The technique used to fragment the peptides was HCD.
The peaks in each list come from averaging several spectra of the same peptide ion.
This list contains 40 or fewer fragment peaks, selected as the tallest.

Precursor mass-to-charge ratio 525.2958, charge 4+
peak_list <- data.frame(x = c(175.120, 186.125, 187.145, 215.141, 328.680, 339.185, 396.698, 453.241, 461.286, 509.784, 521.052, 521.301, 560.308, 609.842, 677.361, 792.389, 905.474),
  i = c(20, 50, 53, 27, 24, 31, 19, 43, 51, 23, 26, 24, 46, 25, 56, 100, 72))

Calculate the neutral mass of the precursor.
2097.154 Da [(m/z − 1.00728) × 4].

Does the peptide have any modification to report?
Modifications to report: none.

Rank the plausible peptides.
GKVKPNQQVTIIDSEGKTR
Chance of being right: 99%
Lower-ranked matches: -

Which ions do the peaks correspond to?
ion	m/z
y1	175.120
b2	186.125
internal TI-CO	187.145
internal TI	215.141
y6++	339.185
y7++	396.698
y8++	453.241
y4	461.286
y9++	509.784
y10++	560.308
y11++	609.842
y6	677.361
y7	792.389
y8	905.474

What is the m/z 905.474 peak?
The ion observed at m/z 905.474 is y8. It represents the last 8 residues (IDSEGKTR), charge 1+.